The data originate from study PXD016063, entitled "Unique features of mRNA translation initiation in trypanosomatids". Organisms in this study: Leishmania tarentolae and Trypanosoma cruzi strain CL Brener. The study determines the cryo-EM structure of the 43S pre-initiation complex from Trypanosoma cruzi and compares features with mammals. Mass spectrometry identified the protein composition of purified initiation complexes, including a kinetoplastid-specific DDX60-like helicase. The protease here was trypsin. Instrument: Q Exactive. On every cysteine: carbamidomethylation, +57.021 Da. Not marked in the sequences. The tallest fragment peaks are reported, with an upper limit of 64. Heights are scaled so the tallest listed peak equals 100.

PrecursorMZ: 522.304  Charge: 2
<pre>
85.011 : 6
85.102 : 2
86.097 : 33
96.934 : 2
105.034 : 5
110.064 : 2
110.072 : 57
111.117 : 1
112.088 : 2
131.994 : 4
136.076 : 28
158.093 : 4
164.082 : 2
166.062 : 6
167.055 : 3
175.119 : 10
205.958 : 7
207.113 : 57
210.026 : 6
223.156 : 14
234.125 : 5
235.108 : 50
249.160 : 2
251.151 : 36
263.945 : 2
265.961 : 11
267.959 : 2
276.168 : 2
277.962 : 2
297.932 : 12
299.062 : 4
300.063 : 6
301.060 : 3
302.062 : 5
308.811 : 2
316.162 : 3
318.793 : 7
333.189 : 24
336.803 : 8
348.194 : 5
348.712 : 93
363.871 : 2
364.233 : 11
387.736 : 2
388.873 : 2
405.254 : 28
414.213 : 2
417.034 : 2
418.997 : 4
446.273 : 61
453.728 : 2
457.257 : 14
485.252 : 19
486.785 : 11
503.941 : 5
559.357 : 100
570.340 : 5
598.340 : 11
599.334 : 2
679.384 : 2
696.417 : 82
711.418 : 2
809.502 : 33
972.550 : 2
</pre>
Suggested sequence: AYLHLIGTR [0.99]
Mods: none
Elemental formula: C48H78N14O12
Bonds covered: 8 of 8
Protein's organism: Trypanosoma cruzi
Neutral mass: 1042.593 Da
Stretches of unproven order: none
Annotated peaks: 86.097: Imm-L/I; 110.072: Imm-H; 112.088: Imm-R-NH3; 136.076: Imm-Y; 158.093: y1-NH3; 175.119: y1; 207.113: a2; 223.156: int. LH-CO; 234.125: b4-H2O 2+; 235.108: b2; 251.151: int. LH; 276.168: y2; 316.162: y3-NH3; 333.189: y3; 348.194: b3; 348.712: y6 2+; 364.233: int. LHL; 405.254: y7 2+; 414.213: int. YLH; 446.273: y4; 457.257: a4; 485.252: b4; 486.785: y8 2+; 559.357: y5; 570.340: a5; 598.340: b5; 679.384: y6-NH3; 696.417: y6; 711.418: b6; 809.502: y7